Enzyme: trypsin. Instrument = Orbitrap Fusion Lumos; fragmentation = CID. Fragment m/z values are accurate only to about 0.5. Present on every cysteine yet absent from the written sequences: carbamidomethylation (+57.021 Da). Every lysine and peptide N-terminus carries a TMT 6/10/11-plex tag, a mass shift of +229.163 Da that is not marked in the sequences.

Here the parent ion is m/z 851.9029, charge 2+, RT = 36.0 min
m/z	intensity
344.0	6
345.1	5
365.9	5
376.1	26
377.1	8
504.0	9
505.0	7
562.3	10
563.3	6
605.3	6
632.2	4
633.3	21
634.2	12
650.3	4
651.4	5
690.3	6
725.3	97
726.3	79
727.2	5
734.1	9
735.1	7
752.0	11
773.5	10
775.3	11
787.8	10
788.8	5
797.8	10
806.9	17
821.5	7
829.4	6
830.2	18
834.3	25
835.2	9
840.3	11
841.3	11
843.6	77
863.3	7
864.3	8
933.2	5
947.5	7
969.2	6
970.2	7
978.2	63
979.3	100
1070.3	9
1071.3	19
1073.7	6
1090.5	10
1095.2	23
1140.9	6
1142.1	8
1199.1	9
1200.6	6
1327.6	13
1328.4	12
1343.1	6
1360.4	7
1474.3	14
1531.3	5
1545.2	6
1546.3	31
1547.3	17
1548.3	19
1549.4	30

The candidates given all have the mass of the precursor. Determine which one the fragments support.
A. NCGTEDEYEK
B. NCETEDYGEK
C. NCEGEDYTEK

B (NCETEDYGEK). Matched b and y ion counts: 8 for A, 15 for B and 9 for C.

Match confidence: 99%
Identified fragments:
y1 376.1
y3 562.3
y4 725.3
y5 840.3
y6 969.2
y7 1070.3
b1 344.0
b2 504.0
b3 633.3
b4 734.1
b5 863.3
b6 978.2
b9 1327.6
a3 605.3
y1 iso1 377.1